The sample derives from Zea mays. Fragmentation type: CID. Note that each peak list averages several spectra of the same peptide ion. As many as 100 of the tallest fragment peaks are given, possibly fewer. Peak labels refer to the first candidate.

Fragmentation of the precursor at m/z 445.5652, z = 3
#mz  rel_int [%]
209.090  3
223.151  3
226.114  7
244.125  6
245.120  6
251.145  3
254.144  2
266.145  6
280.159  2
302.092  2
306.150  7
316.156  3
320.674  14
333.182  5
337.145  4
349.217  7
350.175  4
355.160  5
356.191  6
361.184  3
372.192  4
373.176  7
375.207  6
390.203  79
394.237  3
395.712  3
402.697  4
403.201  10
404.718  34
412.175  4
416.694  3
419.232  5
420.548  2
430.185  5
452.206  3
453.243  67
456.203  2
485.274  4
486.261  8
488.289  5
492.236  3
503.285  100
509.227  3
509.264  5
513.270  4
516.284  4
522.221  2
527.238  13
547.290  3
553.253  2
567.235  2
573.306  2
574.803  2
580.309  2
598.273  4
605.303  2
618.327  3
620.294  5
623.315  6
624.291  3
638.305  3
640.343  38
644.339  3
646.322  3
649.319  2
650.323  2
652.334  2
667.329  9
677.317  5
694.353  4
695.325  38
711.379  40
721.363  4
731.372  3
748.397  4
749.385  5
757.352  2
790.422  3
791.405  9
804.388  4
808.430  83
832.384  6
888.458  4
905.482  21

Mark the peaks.
333.182  y3 +ASR
390.203  y4 +G
503.285  y5 +L
640.343  y6 +H
320.674  y6++
711.379  y7 +A
356.191  y7++
808.430  y8 +P
404.718  y8++
905.482  y9 +P
453.243  y9++
574.803  y11++ +DK
302.092  b3 +GED
430.185  b4 +K
527.238  b5 +P
624.291  b6 +P
695.325  b7 +A
832.384  b8 +H
416.694  b8++
245.120  y2-NH3
316.156  y3-NH3
372.192  y4-H2O
373.176  y4-NH3
485.274  y5-H2O
486.261  y5-NH3
623.315  y6-NH3
694.353  y7-NH3
790.422  y8-H2O
791.405  y8-NH3
395.712  y8-H2O++
888.458  y9-NH3
412.175  b4-H2O
509.227  b5-H2O
677.317  b7-H2O
667.329  a7
804.388  a8
223.151  internal-HL-CO
244.125  internal-DK
251.145  internal-HL
266.145  internal-PPA
306.150  internal-PAH
394.237  internal-KPPA
403.201  internal-PPAH
419.232  internal-PAHL
516.284  internal-PPAHL
547.290  internal-PAHLGA
573.306  internal-PPAHLG

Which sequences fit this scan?
GEDKPPAHLGASR
How sure: 0.99
Not ruled out: nothing close